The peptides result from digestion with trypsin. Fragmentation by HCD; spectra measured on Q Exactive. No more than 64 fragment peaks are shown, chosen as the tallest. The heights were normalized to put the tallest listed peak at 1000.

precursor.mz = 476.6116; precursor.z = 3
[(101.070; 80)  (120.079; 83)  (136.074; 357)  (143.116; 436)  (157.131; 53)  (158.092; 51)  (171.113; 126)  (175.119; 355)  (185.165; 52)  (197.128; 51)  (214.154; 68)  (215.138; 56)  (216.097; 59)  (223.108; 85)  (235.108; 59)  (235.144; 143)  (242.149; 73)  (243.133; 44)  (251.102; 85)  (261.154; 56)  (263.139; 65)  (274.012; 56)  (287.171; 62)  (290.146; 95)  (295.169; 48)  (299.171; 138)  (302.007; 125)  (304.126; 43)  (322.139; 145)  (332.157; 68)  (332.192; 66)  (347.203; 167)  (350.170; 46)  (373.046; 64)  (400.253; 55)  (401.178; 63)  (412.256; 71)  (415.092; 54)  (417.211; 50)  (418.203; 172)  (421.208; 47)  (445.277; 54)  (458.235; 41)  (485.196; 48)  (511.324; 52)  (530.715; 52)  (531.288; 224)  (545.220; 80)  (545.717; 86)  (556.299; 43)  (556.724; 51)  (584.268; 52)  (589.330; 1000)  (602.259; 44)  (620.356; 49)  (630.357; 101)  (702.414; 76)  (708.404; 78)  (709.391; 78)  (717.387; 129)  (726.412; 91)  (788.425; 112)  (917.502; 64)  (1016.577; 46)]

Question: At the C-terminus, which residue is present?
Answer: Arginine (R).

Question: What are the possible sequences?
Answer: GIQIVNTIIETAR
Confidence: firm, 99%

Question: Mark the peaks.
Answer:
101.07 imm(Q)
143.12 a2
158.09 y1-NH3
171.11 b2
175.12 y1
197.13 TI-H2O internal
214.15 IQ-CO internal
215.14 TI internal
216.10 NT internal
242.15 IQ internal
243.13 IE internal
295.17 y5++
299.17 b3
347.20 y3
412.26 b4
458.24 y4-H2O
511.32 b5
589.33 y5
620.36 y11-H2O++
702.41 y6
708.40 b7-H2O
709.39 b7-NH3
726.41 b7
917.50 y8
1016.58 y9

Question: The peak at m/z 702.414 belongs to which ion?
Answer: The peak at m/z 702.414 is the ion y6, which here means the last 6 residues (IIETAR), charge 1+.

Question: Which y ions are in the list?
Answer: y1, y3, y5, y6, y8 and y9.

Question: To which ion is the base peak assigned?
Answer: For m/z 589.330, the assignment is y5: the last 5 residues (IETAR), charge 1+.

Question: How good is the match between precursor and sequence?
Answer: Using the theoretical m/z of 476.6121, one obtains an error of -1.0 ppm.